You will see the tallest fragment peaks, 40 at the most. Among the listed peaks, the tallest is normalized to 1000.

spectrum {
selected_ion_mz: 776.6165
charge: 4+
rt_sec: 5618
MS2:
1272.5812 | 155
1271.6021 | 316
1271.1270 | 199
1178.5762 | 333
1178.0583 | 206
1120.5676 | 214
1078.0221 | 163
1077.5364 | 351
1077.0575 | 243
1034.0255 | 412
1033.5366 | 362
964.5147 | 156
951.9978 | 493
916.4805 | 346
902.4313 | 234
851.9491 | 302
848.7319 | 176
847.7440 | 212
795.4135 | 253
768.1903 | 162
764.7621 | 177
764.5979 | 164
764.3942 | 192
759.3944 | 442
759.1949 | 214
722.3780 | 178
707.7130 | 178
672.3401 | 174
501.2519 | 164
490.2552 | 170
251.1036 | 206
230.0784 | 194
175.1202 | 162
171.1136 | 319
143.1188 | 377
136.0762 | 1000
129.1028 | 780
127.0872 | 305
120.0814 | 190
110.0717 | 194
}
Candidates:
- VANDYGEDSSYAELFVKGVREASDYYR - 0.99
Modified residues: none
Share of listed intensity explained: 51%
Bonds covered: 13 of 26
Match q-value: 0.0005
Stretches of unproven order: V1-A2, N3-Y5, G6-E7, F15-V16, K17-D24
Annotated peaks: 120.0814 [Imm-F] | 136.0762 [Imm-Y] | 143.1188 [a2] | 171.1136 [b2] | 175.1202 [y1] | 230.0784 [int. ND] | 251.1036 [int. SY] | 501.2519 [y3] | 672.3401 [y11++] | 795.4135 [y13++] | 847.7440 [y22+++] | 851.9491 [y14++] | 916.4805 [y15++] | 951.9978 [y16++] | 1033.5366 [y17++] | 1077.0575 [y18++] | 1120.5676 [y19++] | 1178.0583 [y20++] | 1271.1270 [y22++]

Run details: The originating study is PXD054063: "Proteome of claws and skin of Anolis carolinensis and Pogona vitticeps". Species in the dataset: Anolis carolinensis and Pogona vitticeps. Sample details: material: back skin. The sample was digested using trypsin. The peptide ions were fragmented by HCD; the mass spectrometer was Orbitrap Exploris 480.